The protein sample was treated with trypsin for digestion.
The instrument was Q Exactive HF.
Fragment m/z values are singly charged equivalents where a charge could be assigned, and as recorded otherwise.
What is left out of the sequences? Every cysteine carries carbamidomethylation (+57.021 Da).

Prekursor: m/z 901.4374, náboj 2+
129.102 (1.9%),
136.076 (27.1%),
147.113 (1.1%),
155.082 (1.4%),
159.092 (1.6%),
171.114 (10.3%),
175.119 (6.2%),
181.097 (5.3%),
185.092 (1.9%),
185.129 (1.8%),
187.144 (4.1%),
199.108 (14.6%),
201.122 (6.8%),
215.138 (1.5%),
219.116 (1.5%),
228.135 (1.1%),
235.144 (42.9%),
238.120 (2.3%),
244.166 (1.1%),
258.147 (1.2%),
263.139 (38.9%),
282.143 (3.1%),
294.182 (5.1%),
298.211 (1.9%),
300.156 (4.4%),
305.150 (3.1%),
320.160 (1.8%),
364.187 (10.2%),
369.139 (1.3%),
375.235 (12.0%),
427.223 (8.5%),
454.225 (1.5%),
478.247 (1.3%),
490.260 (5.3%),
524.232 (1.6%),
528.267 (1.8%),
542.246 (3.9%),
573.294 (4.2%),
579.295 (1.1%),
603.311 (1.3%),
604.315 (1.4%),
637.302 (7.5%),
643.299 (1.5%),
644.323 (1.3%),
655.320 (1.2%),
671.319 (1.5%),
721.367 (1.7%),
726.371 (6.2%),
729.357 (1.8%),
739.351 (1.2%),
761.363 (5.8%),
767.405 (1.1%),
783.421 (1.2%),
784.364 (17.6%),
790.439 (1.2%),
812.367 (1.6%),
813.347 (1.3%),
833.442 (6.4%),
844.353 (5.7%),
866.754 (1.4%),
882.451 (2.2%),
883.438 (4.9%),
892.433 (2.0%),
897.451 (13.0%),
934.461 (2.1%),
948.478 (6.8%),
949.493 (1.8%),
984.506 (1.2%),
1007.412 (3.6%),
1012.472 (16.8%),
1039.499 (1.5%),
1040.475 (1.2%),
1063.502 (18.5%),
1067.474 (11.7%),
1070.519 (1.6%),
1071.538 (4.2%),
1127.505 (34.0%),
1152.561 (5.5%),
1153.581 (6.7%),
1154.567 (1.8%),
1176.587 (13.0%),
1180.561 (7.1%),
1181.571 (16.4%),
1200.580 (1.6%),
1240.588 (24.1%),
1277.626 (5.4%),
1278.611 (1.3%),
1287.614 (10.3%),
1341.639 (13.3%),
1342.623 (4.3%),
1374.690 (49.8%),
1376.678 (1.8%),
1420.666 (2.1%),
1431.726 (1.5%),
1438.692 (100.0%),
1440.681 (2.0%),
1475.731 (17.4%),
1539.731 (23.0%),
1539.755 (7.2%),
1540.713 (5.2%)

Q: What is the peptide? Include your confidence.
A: YVTPTLDDLFM[+15.9949]DSIR
Match confidence: confident, 99%

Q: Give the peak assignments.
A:
* 175.119 = y1
* 375.235 = y3
* 490.260 = y4
* 637.302 = y5
* 784.364 = y6
* 897.451 = y7
* 1012.472 = y8
* 1127.505 = y9
* 1240.588 = y10
* 1341.639 = y11
* 671.319 = y11++
* 1438.692 = y12
* 1539.731 = y13
* 263.139 = b2
* 364.187 = b3
* 948.478 = y8-CH4SO
* 1063.502 = y9-CH4SO
* 1176.587 = y10-CH4SO
* 1374.690 = y12-CH4SO
* 1420.666 = y12-H2O
* 1475.731 = y13-CH4SO
* 761.363 = y13-H2O++
* 235.144 = a2
* 892.433 = precursor-H2O++
* 171.114 = internal TP-CO
* 181.097 = internal TP-H2O
* 187.144 = internal TL-CO
* 199.108 = internal TP
* 201.122 = internal VT
* 215.138 = internal TL
* 282.143 = internal TPT-H2O
* 300.156 = internal TPT
* 542.246 = internal PTLDD
* 136.076 = Imm-Y

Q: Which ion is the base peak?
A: The ion at m/z 1438.692 is y12, corresponding to the last 12 residues (PTLDDLFMDSIR), charge 1+.